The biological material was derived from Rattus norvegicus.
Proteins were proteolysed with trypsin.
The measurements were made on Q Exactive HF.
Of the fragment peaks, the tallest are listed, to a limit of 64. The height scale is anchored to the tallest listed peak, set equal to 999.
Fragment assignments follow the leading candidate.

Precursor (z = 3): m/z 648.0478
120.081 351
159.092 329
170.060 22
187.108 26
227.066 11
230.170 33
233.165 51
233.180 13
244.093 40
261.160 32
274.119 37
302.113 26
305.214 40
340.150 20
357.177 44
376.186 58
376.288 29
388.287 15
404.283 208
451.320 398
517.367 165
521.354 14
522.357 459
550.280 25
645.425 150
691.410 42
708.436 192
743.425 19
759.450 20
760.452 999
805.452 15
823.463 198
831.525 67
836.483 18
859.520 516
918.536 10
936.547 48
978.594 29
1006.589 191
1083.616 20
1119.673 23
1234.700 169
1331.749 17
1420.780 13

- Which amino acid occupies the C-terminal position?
  Lysine (K)

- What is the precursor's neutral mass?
  Neutral mass = 3 × (m/z − 1.00728) = 1941.122 Da.

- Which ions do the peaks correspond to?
  y1 451.32; y2 522.36; y3 708.44; y4 823.46; y5 936.55; y6 1083.62; b1 404.28; b2 517.37; b3 645.43; b4 760.45; b5 859.52; b6 1006.59; b7 1119.67; b8 1234.70; b9 1420.78; y3-NH3 691.41; y4-H2O 805.45; y5-H2O 918.54; b4-NH3 743.43; a1 376.29; a5 831.53; a6 978.59; int(FL-CO) 233.17; int(QD) 244.09; int(FL) 261.16; int(DW-CO) 274.12; int(DW) 302.11; int(LQD) 357.18; int(FLD) 376.19; imm. F 120.08; imm. W 159.09; cleaved tag 305.21

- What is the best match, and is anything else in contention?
  [+304.2071]-VLQDVFLDWAK[+304.2071]
Est. probability: 99%
Next best: nothing close

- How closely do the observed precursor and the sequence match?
  Using the theoretical m/z of 648.0480, one obtains an error of -0.3 ppm.

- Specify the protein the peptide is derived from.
  Cytochrome P450, family 46, subfamily a, polypeptide 1 (Cyp46a1, A0ABK0LFA2), residues 59 to 69.